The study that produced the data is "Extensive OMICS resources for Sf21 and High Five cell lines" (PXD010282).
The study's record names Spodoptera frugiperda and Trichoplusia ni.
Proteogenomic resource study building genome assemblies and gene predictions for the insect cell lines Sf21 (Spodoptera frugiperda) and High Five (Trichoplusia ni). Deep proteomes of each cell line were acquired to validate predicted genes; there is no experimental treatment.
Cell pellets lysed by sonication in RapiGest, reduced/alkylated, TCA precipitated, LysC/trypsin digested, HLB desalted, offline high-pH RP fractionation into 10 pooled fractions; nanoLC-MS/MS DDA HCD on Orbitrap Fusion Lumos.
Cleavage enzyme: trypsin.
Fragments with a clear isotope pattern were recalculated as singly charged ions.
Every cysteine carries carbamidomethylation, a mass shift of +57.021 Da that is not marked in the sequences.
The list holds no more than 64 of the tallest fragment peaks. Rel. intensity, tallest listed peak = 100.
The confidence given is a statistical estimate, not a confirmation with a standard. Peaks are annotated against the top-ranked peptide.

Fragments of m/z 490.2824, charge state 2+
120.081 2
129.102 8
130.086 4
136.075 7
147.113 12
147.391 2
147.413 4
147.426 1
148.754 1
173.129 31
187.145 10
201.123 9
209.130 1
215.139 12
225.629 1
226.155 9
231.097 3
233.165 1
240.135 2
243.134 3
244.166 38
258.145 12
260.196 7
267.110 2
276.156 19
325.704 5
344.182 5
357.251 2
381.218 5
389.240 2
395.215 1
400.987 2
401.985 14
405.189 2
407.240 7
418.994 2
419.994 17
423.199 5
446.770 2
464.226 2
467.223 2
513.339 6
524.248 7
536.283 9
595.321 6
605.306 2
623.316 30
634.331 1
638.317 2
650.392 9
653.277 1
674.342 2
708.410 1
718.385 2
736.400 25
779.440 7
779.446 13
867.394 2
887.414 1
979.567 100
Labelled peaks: y1 147.113, y2 244.166, y3 357.251, y5 513.339, y6 650.392, y6 2+ 325.704, y7 779.440, y8 2+ 446.770, b2 201.123, b4 467.223, b5 524.248, b6 623.316, b7 736.400, y1-H2O 129.102, y1-NH3 130.086, y2-H2O 226.155, y7-H2O 2+ 381.218, b6-H2O 605.306, b7-H2O 718.385, a2 173.129, a6 595.321, HGVI internal 407.240, EHGV internal 423.199
Proposed peptides:
1. SIEHGVIPK	0.99
PTMs: none; Chemical formula: C44H74N12O13; Error: +0.4 ppm; Intensity explained: 46%; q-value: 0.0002; Protein match: Leucine-rich PPR motif-containing protein, mitochondrial (LOC113497831, A0A7E5VYJ3); Protein's organism: Trichoplusia ni